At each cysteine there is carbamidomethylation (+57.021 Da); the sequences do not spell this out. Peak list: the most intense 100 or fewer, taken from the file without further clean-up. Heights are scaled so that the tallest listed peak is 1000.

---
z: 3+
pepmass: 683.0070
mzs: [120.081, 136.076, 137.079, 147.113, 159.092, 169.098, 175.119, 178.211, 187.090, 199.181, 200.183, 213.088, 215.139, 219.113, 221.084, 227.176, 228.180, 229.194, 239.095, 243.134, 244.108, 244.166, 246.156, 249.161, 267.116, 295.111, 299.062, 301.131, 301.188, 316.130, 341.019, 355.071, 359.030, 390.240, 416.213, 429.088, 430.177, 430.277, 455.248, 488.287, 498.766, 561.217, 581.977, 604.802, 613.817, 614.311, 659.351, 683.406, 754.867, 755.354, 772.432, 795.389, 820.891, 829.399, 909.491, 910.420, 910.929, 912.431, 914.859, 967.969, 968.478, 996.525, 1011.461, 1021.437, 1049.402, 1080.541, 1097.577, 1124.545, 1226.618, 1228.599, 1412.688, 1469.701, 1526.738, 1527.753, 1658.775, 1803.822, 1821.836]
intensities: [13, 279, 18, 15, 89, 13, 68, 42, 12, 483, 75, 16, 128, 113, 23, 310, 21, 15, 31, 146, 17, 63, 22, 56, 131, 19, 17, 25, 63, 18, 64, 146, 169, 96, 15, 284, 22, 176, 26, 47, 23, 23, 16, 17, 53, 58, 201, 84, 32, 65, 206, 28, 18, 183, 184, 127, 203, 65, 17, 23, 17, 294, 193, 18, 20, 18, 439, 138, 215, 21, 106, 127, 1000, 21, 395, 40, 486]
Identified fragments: 136.076 Imm-Y, 137.079 Imm-Y iso1, 159.092 Imm-W, 175.119 y1, 199.181 a2, 200.183 a2 iso1, 227.176 b2, 228.180 b2 iso1, 244.108 int GW, 246.156 y2, 267.116 int YM-CO, 295.111 int YM, 301.131 int GGW, 316.130 int WE, 390.240 b3, 430.277 y4, 455.248 y8++, 498.766 y9++, 604.802 y11-H2O++, 613.817 y11++, 659.351 y6, 754.867 y14-H2O++, 755.354 y14-NH3++, 772.432 y7, 820.891 y15-NH3++, 829.399 y15++, 909.491 y8, 910.929 y16++, 996.525 y9, 1080.541 y10-NH3, 1097.577 y10, 1226.618 y11, 1412.688 y12, 1469.701 y13, 1526.738 y14, 1527.753 y14 iso1, 1803.822 y16-NH3
ID: LLYMGGWETSHLNDALAR
Probability correct: 99%
Calculated monoisotopic mass: 2045.9993 Da
Error: -0.1 ppm
Intensity explained: 62%
Bond coverage: 14 of 17
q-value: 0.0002
Observed mass: 2045.999 Da
Order not fixed by the main ion series: N13-D14, A15-L16

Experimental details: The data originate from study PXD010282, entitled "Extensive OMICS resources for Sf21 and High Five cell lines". Organisms in this study: Spodoptera frugiperda and Trichoplusia ni. Recorded for this sample: strain: High Five; material: cells; extract: tryptic peptides, high pH reversed-phase prefractionated; method: MaxQuant Andromeda peak list, HCD FTMS. The digesting enzyme was trypsin. Fragment m/z values are singly charged equivalents where a charge could be assigned, and as recorded otherwise.